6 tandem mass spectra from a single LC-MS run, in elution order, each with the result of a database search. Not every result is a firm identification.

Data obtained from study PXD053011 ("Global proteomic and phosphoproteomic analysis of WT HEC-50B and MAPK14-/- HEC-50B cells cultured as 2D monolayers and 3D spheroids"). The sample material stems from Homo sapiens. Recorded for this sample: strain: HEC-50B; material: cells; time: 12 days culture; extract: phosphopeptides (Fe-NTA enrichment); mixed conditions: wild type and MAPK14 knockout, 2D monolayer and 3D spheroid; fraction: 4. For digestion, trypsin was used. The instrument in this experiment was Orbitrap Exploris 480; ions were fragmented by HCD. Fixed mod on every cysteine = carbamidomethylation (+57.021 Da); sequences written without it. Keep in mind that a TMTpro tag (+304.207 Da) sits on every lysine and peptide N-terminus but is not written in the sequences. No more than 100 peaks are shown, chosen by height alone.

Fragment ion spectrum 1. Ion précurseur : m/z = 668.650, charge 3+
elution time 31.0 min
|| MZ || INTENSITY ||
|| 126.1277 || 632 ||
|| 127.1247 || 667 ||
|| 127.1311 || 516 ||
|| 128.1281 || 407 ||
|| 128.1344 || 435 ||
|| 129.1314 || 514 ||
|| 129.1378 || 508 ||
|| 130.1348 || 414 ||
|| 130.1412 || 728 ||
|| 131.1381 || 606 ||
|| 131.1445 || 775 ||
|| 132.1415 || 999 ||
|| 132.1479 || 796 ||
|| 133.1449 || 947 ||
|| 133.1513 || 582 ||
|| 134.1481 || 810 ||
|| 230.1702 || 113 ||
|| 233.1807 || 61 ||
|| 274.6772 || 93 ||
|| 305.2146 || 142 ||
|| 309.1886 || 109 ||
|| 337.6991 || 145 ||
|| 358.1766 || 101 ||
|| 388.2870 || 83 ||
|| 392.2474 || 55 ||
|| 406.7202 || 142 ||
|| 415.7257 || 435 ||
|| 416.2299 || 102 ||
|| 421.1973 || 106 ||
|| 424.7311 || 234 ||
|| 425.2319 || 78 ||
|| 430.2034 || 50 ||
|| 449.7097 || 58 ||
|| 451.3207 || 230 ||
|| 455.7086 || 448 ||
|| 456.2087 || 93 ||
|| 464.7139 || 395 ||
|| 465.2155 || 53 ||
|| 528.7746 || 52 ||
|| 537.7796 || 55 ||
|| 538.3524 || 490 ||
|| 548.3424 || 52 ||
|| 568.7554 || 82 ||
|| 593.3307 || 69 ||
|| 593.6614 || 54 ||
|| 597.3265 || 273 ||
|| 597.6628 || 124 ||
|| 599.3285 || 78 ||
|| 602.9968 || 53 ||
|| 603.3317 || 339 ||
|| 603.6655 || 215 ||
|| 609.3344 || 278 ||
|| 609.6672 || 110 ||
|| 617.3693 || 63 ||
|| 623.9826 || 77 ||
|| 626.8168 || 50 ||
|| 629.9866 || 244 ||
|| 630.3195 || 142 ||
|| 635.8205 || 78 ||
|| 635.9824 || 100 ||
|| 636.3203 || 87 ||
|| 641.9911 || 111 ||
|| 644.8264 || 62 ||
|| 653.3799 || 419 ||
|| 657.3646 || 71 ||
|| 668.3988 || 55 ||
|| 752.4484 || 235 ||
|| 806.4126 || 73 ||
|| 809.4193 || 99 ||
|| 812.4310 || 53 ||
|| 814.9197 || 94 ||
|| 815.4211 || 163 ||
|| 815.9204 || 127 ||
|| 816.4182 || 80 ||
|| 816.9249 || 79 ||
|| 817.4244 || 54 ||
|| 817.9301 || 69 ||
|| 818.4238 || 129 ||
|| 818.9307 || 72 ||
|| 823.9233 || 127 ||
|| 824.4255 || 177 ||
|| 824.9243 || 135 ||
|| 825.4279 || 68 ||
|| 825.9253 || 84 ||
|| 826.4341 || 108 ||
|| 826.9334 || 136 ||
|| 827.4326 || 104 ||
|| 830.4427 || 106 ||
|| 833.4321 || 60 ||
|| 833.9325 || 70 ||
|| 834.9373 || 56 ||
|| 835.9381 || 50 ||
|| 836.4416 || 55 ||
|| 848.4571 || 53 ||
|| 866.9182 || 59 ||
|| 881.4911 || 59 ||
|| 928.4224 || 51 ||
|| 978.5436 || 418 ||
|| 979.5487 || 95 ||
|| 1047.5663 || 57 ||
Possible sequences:
#1 SRS[+79.9663]GSS[+79.9663]PEVDSK (95%)
PTMs: phosphorylation on S3 and phosphorylation on S6 | Chemical formula: C64[13C]14H134N18[15N]4O34P2 | Precursor neutral mass: 2002.928 Da
Peak labels: tag reporter 132.1415, tag reporter 133.1449, tag reporter 134.1481, tag reporter 132.1479, tag reporter 131.1445, tag reporter 130.1412, tag reporter 127.1247, tag reporter 126.1277, tag reporter 131.1381, tag reporter 133.1513, tag reporter 127.1311, tag reporter 129.1314, tag reporter 129.1378, y2+ 538.3524, tag reporter 128.1344, y3+ 653.3799, y6+ 978.5436, tag reporter 130.1348, tag reporter 128.1281, b6-H3PO4++ 464.7139, y4+ 752.4484, y1+ 451.3207, b4-H3PO4++ 337.6991, tag ion 305.2146, b3-H3PO4++ 309.1886, b5-H2O++ 421.1973, b3++ 358.1766, y6+ isotope 979.5487, b2++ 274.6772, b3-H3PO4+ 617.3693, y5+ 881.4911, y7-H3PO4+ 1047.5663, b1+ 392.2474, b6-H3PO4++ isotope 465.2155, b2+ 548.3424, b6-H3PO4+ 928.4224, b5++ 430.2034

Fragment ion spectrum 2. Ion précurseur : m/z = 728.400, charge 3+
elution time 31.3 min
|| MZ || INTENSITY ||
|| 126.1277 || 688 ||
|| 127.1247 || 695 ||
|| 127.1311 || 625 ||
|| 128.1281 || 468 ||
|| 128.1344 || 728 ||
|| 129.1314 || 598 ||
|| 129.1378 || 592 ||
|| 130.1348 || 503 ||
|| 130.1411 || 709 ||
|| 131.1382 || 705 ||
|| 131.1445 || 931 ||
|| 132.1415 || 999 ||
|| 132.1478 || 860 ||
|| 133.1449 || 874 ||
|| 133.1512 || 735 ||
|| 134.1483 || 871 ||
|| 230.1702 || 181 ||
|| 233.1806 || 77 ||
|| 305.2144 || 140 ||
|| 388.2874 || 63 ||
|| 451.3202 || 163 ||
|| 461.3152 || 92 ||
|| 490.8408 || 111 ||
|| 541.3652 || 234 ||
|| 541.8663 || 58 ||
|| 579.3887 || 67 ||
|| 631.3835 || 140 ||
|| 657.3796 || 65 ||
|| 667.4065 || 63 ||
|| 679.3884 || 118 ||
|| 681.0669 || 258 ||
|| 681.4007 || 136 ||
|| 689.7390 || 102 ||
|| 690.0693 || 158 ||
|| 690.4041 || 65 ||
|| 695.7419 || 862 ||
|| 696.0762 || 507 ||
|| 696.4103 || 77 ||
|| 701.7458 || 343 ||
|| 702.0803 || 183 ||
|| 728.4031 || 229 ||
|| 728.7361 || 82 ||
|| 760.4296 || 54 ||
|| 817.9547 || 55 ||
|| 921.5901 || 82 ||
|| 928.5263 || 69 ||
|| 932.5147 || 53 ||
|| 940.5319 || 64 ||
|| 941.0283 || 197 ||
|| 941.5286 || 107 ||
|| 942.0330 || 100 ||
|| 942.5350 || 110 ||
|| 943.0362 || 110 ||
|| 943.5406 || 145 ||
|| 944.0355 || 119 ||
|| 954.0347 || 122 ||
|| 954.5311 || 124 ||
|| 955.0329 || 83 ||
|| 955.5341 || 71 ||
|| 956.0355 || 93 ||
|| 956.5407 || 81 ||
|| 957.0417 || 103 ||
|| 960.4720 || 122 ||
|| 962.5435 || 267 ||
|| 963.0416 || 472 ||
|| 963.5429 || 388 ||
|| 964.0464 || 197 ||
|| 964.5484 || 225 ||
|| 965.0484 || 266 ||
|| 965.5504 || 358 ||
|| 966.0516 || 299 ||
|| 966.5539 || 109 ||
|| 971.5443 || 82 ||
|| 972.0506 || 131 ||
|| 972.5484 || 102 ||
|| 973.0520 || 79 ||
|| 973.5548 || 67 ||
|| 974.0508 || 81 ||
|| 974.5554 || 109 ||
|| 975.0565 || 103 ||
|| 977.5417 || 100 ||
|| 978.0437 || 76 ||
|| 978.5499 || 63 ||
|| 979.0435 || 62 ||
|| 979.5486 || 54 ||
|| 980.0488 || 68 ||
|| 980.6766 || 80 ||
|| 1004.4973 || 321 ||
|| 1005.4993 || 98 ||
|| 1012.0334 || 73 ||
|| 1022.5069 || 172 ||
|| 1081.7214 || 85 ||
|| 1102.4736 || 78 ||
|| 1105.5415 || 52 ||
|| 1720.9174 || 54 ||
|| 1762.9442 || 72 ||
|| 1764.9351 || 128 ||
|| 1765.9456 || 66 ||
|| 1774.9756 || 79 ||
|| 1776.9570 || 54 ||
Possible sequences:
#1 RTS[+79.9663]EEDTPKK (60%)
#2 RT[+79.9663]SEEDTPKK (40%)
The peaks do not settle the modification site.
Precursor neutral mass: 2182.178 Da
Peak labels (top candidate): tag reporter 132.1415, tag reporter 131.1445, tag reporter 133.1449, tag reporter 134.1483, precursor-H3PO4+++ 695.7419, tag reporter 132.1478, tag reporter 133.1512, tag reporter 128.1344, tag reporter 130.1411, tag reporter 131.1382, tag reporter 127.1247, tag reporter 126.1277, tag reporter 127.1311, tag reporter 129.1314, tag reporter 129.1378, precursor-H3PO4+++ isotope 696.0762, tag reporter 130.1348, tag reporter 128.1281, b6-H3PO4+ 1004.4973, y4++ 541.3652, precursor+++ 728.4031, y1+ 451.3202, tag ion 305.2144, b3-H3PO4+ 631.3835, y3++ 490.8408, b6-H3PO4+ isotope 1005.4993, b1+ 461.3152, y4+ 1081.7214, precursor+++ isotope 728.7361, y3+ 980.6766, b6+ 1102.4736, precursor-H3PO4+++ 2nd isotope 696.4103, y4++ isotope 541.8663, b9-H3PO4++ 817.9547, b4-H3PO4+ 760.4296, b7-H3PO4+ 1105.5415

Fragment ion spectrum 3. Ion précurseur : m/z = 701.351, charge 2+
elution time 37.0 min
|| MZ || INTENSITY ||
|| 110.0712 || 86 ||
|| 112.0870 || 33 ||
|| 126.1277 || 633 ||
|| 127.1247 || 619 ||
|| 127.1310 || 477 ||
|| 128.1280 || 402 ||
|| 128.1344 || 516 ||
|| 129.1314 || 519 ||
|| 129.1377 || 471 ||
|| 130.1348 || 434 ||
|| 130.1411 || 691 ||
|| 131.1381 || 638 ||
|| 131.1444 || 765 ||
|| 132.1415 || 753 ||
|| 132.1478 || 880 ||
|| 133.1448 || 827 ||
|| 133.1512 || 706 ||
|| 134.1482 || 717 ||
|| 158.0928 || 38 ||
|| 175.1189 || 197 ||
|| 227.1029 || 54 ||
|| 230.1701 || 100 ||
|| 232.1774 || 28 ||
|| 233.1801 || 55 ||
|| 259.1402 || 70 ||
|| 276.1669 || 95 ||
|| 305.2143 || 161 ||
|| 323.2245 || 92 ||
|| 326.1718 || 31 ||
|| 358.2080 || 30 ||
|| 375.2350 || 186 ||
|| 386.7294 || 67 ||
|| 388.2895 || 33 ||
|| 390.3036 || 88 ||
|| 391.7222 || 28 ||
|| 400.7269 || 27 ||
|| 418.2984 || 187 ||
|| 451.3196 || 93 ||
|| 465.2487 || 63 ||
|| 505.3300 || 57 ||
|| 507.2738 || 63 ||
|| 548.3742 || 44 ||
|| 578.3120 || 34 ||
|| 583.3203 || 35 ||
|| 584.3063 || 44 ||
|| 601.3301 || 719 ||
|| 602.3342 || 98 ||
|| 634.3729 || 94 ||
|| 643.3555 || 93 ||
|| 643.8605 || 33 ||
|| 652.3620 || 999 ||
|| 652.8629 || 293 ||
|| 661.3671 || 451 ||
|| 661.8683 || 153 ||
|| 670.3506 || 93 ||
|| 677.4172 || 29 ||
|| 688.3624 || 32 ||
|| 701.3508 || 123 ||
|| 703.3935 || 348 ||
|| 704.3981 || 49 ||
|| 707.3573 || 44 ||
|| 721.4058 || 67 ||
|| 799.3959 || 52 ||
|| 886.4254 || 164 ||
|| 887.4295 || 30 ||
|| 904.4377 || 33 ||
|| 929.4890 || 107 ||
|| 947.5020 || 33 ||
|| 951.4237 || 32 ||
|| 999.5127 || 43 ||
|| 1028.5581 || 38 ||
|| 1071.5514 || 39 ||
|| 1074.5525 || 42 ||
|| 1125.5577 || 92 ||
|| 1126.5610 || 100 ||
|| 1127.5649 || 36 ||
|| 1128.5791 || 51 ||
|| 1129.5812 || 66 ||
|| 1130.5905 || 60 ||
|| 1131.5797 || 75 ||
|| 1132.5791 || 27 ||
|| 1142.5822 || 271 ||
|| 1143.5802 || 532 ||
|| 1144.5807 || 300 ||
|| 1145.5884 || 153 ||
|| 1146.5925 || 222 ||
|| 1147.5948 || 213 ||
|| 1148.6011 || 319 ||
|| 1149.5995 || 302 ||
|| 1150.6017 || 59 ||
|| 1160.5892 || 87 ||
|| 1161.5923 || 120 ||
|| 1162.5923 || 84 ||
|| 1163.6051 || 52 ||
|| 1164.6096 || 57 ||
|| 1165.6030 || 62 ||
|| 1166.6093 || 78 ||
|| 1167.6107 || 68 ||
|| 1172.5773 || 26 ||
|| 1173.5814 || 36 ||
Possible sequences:
#1 ISES[+79.9663]PEVTR (99%)
PTMs: phosphorylation on S4 | Chemical formula: C50[13C]7H98N13[15N]2O23P | Precursor neutral mass: 1400.687 Da
Peak labels: precursor-H3PO4++ 652.3620, tag reporter 132.1478, tag reporter 133.1448, tag reporter 131.1444, tag reporter 132.1415, y5+ 601.3301, tag reporter 134.1482, tag reporter 133.1512, tag reporter 130.1411, tag reporter 131.1381, tag reporter 126.1277, tag reporter 127.1247, tag reporter 129.1314, tag reporter 128.1344, tag reporter 127.1310, tag reporter 129.1377, tag reporter 130.1348, tag reporter 128.1280, b4-H3PO4+ 703.3935, precursor-H3PO4++ isotope 652.8629, y1+ 175.1189, b1+ 418.2984, y3+ 375.2350, y8-H3PO4+ 886.4254, tag ion 305.2143, precursor++ 701.3508, b6-H3PO4+ 929.4890, y5+ isotope 602.3342, y2+ 276.1669, b3+ 634.3729, y6-H3PO4+ 670.3506, a1+ 390.3036, y2-NH3+ 259.1402, b2+ 505.3300, internal-PE 227.1029, y7-H3PO4+ 799.3959, b4-H3PO4+ isotope 704.3981, y5-NH3+ 584.3063, b7-H3PO4+ 1028.5581, y1-NH3+ 158.0928, y5-H2O+ 583.3203, imm R-NH3 112.0870, internal-PEV 326.1718, y8-H3PO4+ isotope 887.4295, y3-NH3+ 358.2080

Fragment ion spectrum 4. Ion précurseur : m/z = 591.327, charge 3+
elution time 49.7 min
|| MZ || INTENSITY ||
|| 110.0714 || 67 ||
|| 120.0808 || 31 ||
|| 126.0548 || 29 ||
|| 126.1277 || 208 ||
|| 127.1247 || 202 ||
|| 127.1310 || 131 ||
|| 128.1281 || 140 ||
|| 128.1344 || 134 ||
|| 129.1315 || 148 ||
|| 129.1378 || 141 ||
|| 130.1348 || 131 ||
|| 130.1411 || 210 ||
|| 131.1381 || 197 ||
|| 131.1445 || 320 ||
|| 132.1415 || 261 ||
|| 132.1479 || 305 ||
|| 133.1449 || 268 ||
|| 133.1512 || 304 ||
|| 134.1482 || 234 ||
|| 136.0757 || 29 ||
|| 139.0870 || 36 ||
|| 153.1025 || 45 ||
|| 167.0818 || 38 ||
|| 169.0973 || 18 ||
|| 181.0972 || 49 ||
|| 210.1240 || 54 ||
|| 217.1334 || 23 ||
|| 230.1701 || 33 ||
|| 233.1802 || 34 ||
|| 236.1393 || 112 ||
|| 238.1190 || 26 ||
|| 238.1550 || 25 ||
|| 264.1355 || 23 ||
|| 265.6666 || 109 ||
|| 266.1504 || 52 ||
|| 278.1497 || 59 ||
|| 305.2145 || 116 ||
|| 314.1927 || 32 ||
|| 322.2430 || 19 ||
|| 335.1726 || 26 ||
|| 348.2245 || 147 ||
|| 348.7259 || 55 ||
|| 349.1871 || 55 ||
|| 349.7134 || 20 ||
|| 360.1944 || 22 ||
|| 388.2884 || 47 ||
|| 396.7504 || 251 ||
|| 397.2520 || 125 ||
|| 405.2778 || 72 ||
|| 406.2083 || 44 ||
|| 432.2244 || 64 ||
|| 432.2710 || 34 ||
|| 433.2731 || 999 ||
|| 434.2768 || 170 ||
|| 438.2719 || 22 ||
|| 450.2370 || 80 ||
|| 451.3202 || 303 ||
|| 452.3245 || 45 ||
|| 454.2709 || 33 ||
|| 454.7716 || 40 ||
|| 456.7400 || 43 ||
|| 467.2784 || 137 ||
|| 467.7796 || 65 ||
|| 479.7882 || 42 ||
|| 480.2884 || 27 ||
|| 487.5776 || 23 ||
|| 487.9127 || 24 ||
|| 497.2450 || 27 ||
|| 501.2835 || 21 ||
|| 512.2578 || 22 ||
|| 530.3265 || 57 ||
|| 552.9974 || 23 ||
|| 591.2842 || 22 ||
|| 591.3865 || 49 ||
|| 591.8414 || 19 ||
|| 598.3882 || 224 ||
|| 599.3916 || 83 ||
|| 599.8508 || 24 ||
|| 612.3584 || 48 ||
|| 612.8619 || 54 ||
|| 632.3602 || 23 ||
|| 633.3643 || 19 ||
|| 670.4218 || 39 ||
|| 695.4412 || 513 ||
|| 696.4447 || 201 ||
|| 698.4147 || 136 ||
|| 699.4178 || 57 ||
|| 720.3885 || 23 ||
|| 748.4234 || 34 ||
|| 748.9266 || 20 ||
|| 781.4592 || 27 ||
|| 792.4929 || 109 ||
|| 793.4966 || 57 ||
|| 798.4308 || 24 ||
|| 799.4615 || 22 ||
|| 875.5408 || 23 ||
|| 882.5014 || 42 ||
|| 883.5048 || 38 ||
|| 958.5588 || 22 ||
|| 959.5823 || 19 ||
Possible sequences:
#1 QPPATT[+79.9663]PPFK (99%)
PTMs: phosphorylation on T6 | Chemical formula: C67[13C]14H129N14[15N]4O23P | Precursor neutral mass: 1770.959 Da
Peak labels: b1+ 433.2731, y3+ 695.4412, tag reporter 131.1445, tag reporter 132.1479, tag reporter 133.1512, y1+ 451.3202, tag reporter 133.1449, tag reporter 132.1415, y4++ 396.7504, tag reporter 134.1482, y2+ 598.3882, tag reporter 130.1411, tag reporter 126.1277, tag reporter 127.1247, y3+ isotope 696.4447, tag reporter 131.1381, b1+ isotope 434.2768, tag reporter 129.1315, y3++ 348.2245, tag reporter 129.1378, tag reporter 128.1281, b4+ 698.4147, tag reporter 128.1344, tag reporter 127.1310, tag reporter 130.1348, y4++ isotope 397.2520, tag ion 305.2145, y4+ 792.4929, y2+ isotope 599.3916, a1+ 405.2778, b2+ 530.3265, y4+ isotope 793.4966, b4+ isotope 699.4178, y3++ isotope 348.7259, internal-PPA 266.1504, y1+ isotope 452.3245, b6-H3PO4+ 882.5014, a4+ 670.4218, b6-H3PO4+ isotope 883.5048, imm F 120.0808, b5-H2O+ 781.4592, y5-H3PO4++ 438.2719, b5+ 799.4615, internal-PA 169.0973

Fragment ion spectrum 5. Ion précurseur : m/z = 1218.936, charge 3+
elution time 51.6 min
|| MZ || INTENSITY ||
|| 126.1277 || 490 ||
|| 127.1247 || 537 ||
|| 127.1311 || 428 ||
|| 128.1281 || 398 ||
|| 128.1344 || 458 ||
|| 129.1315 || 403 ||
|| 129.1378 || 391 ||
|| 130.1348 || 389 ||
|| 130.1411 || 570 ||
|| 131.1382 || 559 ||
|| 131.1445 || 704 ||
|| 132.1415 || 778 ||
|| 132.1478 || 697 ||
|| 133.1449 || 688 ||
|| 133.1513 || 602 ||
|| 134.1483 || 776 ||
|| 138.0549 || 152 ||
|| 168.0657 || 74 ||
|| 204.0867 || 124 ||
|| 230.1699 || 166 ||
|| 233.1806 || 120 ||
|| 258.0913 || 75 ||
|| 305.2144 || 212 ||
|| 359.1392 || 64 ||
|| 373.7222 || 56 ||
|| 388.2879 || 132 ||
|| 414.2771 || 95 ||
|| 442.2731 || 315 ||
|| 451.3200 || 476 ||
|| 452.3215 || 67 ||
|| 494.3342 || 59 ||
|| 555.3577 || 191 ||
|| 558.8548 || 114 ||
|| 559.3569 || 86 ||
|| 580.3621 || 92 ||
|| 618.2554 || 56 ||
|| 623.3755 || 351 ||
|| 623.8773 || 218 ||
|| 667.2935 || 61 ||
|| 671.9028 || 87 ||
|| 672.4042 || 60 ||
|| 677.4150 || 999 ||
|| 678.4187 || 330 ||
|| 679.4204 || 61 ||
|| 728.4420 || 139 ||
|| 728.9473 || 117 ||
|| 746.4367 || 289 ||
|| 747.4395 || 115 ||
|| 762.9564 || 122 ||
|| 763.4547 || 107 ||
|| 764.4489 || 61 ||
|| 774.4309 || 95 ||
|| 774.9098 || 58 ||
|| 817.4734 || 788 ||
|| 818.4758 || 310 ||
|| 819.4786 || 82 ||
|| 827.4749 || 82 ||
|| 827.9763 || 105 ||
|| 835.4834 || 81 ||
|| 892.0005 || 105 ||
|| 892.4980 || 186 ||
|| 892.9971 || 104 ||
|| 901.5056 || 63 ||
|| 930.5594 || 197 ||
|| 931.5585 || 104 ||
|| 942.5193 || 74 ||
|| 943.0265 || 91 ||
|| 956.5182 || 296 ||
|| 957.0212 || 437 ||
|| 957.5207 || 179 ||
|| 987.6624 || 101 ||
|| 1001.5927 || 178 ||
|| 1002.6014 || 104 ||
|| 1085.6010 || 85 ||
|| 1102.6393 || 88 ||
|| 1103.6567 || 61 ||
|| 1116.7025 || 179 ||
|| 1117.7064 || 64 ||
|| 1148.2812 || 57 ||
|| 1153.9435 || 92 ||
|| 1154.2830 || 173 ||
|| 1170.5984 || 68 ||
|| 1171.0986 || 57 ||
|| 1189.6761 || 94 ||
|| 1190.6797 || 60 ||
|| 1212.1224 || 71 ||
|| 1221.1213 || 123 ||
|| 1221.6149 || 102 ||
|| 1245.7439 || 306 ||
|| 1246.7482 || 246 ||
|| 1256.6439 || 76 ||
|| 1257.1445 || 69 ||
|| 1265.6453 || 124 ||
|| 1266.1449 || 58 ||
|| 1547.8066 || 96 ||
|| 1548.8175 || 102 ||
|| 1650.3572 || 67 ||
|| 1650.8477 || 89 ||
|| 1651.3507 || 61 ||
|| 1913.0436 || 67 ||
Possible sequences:
#1 HIKEEPLS[+79.9663]EEEPCTSTAIAS[+79.9663]PEK (99%)
PTMs: phosphorylation on S8 and phosphorylation on S20 | Chemical formula: C133[13C]21H253N31[15N]6O57P2S | Precursor neutral mass: 3653.786 Da
Peak labels: y3+ 677.4150, y5-H3PO4+ 817.4734, tag reporter 132.1415, tag reporter 134.1483, tag reporter 131.1445, tag reporter 132.1478, tag reporter 133.1449, tag reporter 133.1513, tag reporter 130.1411, tag reporter 131.1382, tag reporter 127.1247, tag reporter 126.1277, y1+ 451.3200, tag reporter 128.1344, b11-H3PO4++ isotope 957.0212, tag reporter 127.1311, tag reporter 129.1315, tag reporter 128.1281, tag reporter 129.1378, tag reporter 130.1348, b5++ 623.3755, y3+ isotope 678.4187, b1+ 442.2731, y5-H3PO4+ isotope 818.4758, b5+ 1245.7439, b11-H3PO4++ 956.5182, y4-H3PO4+ 746.4367, b5+ isotope 1246.7482, b5++ isotope 623.8773, tag ion 305.2144, y6-H3PO4+ 930.5594, b2+ 555.3577, b10-H3PO4++ isotope 892.4980, b4+ 1116.7025, b11-H3PO4++ 2nd isotope 957.5207, y7-H3PO4+ 1001.5927, b7++ 728.4420, b8-H3PO4++ 762.9564, b7++ isotope 728.9473, y4-H3PO4+ isotope 747.4395, b4++ 558.8548, b8-H3PO4++ isotope 763.4547, b9-H3PO4++ isotope 827.9763, b10-H3PO4++ 892.0005, y6-H3PO4+ isotope 931.5585, b10-H3PO4++ 2nd isotope 892.9971, y7-H3PO4+ isotope 1002.6014, y12-H3PO4+ isotope 1548.8175, b3+ 987.6624, y12-H3PO4+ 1547.8066, a1+ 414.2771, y9-H3PO4+ 1189.6761, y2+ 580.3621, y8-H3PO4+ 1102.6393, b6++ 671.9028, b4++ isotope 559.3569, y5-H3PO4+ 2nd isotope 819.4786, b9-H3PO4++ 827.4749, internal-PC 258.0913, y1+ isotope 452.3215, b4+ isotope 1117.7064, internal-PCT 359.1392, y3+ 2nd isotope 679.4204, b6++ isotope 672.4042, y9-H3PO4+ isotope 1190.6797, b3++ 494.3342, internal-PCTSTA 618.2554, y4-H3PO4++ 373.7222

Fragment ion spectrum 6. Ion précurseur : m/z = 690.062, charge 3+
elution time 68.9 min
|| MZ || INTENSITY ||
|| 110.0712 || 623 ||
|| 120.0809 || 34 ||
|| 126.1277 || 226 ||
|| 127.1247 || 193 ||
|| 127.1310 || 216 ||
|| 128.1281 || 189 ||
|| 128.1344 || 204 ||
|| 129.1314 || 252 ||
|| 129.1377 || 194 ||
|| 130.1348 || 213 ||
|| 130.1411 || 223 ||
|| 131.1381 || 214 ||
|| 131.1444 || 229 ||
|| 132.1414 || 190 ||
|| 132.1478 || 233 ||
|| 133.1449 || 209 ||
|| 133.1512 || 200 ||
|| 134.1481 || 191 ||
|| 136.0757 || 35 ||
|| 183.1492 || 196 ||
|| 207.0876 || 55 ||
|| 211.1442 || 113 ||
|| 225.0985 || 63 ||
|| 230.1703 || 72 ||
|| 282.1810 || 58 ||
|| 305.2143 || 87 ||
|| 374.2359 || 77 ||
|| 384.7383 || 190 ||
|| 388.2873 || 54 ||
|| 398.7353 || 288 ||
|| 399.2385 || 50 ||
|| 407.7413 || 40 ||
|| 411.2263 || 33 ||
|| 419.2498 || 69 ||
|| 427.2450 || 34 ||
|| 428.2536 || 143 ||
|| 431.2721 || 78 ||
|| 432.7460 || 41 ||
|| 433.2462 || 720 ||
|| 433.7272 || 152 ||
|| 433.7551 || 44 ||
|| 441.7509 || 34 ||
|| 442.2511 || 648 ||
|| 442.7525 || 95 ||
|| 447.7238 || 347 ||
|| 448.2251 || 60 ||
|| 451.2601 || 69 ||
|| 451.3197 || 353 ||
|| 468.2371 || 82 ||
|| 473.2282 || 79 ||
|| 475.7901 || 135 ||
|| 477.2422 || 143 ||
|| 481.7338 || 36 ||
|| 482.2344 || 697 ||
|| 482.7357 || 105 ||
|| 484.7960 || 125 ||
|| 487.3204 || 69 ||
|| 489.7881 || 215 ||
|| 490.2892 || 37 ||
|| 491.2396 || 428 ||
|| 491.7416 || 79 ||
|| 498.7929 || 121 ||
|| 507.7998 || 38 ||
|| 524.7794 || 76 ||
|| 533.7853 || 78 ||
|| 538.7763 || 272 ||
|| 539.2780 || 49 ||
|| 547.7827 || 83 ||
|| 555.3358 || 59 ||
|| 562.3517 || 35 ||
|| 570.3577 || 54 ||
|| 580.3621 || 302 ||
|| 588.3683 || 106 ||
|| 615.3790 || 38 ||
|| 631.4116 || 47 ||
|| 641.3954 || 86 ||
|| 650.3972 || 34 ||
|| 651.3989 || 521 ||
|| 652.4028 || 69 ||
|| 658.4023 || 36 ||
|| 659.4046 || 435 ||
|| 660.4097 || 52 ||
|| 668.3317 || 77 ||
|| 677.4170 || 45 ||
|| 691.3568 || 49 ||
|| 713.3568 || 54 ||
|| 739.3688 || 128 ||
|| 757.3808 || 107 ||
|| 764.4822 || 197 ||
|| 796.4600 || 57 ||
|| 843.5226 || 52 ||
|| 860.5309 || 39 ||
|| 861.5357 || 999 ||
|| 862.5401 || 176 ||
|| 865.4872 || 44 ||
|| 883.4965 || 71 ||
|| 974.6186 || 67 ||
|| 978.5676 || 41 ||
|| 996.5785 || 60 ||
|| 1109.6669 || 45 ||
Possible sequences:
#1 S[+79.9663]LTAHSLLPLAEK (99%)
PTMs: phosphorylation on S1 | Chemical formula: C78[13C]14H157N18[15N]4O28P | Precursor neutral mass: 2067.164 Da
Peak labels: y5+ 861.5357, b6-H2O++ 482.2344, b6-H3PO4++ 442.2511, imm H 110.0712, y3+ 651.3989, b4-H3PO4+ 659.4046, b6++ 491.2396, y1+ 451.3197, b5++ 447.7238, y2+ 580.3621, b5-H3PO4++ 398.7353, b7-H2O++ 538.7763, tag reporter 129.1314, tag reporter 132.1478, tag reporter 131.1444, tag reporter 126.1277, tag reporter 130.1411, tag reporter 127.1310, tag reporter 131.1381, tag reporter 130.1348, tag reporter 133.1449, tag reporter 128.1344, tag reporter 133.1512, y4+ 764.4822, internal-LP-CO 183.1492, tag reporter 129.1377, tag reporter 127.1247, tag reporter 134.1481, tag reporter 132.1414, tag reporter 128.1281, y5+ isotope 862.5401, b4-H2O+ 739.3688, b7-H3PO4++ 498.7929, internal-LP 211.1442, b4+ 757.3808, b3-H3PO4+ 588.3683, b6-H2O++ isotope 482.7357, b6-H3PO4++ isotope 442.7525, tag ion 305.2143, b7++ 547.7827, b6++ isotope 491.7416, y5++ 431.2721, b3-H2O+ 668.3317, y4-NH3++ 374.2359, b6-H3PO4+ 883.4965, y3+ isotope 652.4028, b2-H3PO4+ 487.3204, y6+ 974.6186, internal-HS 225.0985, b5++ isotope 448.2251, b7-H3PO4+ 996.5785, b8-H3PO4++ 555.3358, internal-PLA 282.1810, b5-H3PO4+ 796.4600, internal-HS-H2O 207.0876, y5-H2O+ 843.5226, b4-H3PO4+ isotope 660.4097, b5-H3PO4++ isotope 399.2385, b7-H2O++ isotope 539.2780, b8-H3PO4+ 1109.6669, y2-H2O+ 562.3517, internal-PLAE 411.2263